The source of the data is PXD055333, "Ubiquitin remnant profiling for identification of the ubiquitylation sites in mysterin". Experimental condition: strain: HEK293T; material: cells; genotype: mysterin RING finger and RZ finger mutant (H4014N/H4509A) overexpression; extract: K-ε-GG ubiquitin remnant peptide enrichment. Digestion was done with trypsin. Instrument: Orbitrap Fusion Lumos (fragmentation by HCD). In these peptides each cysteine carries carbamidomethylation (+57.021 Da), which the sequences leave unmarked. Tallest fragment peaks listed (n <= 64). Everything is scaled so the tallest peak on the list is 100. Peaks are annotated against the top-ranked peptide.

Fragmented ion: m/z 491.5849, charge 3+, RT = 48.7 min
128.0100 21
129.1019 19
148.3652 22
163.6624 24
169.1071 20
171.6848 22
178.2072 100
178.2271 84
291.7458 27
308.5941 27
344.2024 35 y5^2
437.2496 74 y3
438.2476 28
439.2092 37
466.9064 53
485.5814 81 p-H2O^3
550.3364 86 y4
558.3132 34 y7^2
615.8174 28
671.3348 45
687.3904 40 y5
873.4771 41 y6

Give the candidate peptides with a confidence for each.
QGDGK(gg)WHLVYR
P(correct): 0.99
Runners-up: -

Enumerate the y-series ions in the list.
y3, y4, y5, y6 and y7.

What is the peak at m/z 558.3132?
m/z 558.3132, ion y7^2, the last 7 residues (KWHLVYR), charge 2+.

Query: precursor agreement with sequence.
Calculated m/z 491.5846 implies an error of +0.6 ppm.

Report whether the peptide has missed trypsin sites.
No missed sites.